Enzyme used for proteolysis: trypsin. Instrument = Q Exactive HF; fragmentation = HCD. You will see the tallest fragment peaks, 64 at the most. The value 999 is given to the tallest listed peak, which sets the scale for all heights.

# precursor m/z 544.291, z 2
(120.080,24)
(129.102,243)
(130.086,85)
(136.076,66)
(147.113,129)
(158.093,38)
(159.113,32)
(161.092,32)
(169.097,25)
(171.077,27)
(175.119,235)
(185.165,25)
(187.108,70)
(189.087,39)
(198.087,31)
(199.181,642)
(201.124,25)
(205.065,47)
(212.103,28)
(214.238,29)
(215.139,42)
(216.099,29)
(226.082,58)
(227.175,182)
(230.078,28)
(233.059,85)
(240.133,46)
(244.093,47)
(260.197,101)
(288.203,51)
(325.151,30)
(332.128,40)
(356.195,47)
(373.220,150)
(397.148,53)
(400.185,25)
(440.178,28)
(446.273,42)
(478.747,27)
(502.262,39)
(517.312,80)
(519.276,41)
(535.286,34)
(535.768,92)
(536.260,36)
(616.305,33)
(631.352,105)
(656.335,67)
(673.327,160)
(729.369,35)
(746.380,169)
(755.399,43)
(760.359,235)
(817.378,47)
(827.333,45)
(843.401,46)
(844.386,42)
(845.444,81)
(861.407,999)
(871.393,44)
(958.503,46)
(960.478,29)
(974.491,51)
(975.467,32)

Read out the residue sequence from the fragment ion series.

Taking the precursor at m/z 544.291 with its charge of 2+, we get a neutral mass of 1086.567 Da.

y ladder as read from the C-terminus, with water plus a proton (19.018) as the base:
y1 175.119: +156.101 = R
y3 373.220: +198.101 = a gap, perhaps P + T
y4 502.262: +129.042 = E
y5 616.305: +114.043 = N
y6 673.327: +57.022 = G
y7 760.359: +87.032 = S
y8 861.407: +101.048 = T
y9 974.491: +113.084 = L/I
MH+ - last y ion: 113.08 = L/I

Reading, N- to C-terminus: LLTSGNE(198.101 Da)R (unresolved stretches are given as masses). L is written for L/I.

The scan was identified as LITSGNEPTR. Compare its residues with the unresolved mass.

198.101: PT, 198.100 by calculation
Its calculated mass is 1086.567 Da, and the precursor gives 1086.567.

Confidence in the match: secure, 99%
Assignments:
m/z 175.119: y1
m/z 373.220: y3
m/z 502.262: y4
m/z 616.305: y5
m/z 673.327: y6
m/z 760.359: y7
m/z 861.407: y8
m/z 974.491: y9
m/z 227.175: b2
m/z 158.093: y1-NH3
m/z 356.195: y3-NH3
m/z 843.401: y8-H2O
m/z 844.386: y8-NH3
m/z 478.747: y9-H2O 2+
m/z 199.181: a2
m/z 535.286: p-H2O 2+
m/z 161.092: int. TS-CO
m/z 171.077: int. TS-H2O
m/z 189.087: int. TS
m/z 215.139: int. IT
m/z 216.099: int. NE-CO
m/z 226.082: int. NE-H2O
m/z 244.093: int. NE